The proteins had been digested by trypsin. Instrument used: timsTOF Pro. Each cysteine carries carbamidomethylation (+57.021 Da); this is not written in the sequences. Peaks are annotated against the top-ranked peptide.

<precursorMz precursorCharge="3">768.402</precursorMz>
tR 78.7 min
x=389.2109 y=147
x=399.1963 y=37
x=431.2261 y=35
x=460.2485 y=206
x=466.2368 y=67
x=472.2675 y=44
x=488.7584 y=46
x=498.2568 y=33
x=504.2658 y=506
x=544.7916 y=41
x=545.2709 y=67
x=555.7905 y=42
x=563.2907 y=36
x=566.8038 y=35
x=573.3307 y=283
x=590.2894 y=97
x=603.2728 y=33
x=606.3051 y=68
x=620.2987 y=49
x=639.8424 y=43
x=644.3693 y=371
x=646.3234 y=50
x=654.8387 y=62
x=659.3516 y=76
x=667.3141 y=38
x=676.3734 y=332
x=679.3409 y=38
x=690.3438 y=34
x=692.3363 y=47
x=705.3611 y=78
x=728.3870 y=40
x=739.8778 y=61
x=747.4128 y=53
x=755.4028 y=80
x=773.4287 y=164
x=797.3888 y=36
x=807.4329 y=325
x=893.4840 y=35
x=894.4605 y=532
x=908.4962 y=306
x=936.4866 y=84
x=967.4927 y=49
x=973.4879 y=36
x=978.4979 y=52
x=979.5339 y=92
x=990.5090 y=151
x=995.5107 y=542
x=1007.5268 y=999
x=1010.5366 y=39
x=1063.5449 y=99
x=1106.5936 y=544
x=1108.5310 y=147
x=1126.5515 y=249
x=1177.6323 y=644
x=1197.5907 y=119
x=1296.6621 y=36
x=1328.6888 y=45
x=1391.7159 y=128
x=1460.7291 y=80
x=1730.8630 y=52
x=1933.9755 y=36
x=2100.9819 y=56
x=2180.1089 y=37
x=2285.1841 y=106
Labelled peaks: y4 = 389.21 | y5 +A = 460.25 | y6 +L = 573.33 | y7 +A = 644.37 | y8 +Y = 807.43 | y9 +S = 894.46 | y10 +T = 995.51 | y10^2 = 498.26 | y11 +M = 1126.55 | y12 +A = 1197.59 | y13 +V = 1296.66 | y19^2 = 978.50 | b6 = 676.37 | b7 +P = 773.43 | b8 +Y = 936.49 | b9 +A = 1007.53 | b9^2 = 504.27 | b10 +V = 1106.59 | b11 +A = 1177.63 | b12^2 +M = 654.84 | b13^2 +T = 705.36 | b16 +SYA = 1730.86 | y11-H2O = 1108.53 | y12-H2O^2 = 590.29 | b6-NH3 = 659.35 | b9-NH3 = 990.51 | b10-H2O^2 = 544.79 | b12-NH3^2 = 646.32 | b13-H2O = 1391.72 | b14-H2O^2 = 739.88 | a8 = 908.50 | a9 = 979.53 | int. PYAV = 431.23 | int. HLTN = 466.24 | int. PHLTN = 563.29
Rank 1: LPHLTNPYAVAMTSYALANAGK
ID confidence: 0.99
Lower-ranked matches: -
Mods: none
Explained intensity: 84%
Backbone bonds with an ion: 14 of 21
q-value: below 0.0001
Measured neutral mass: 2302.184 Da
Order not shown by the fragments: L1-H3, L4-N6, N19-K22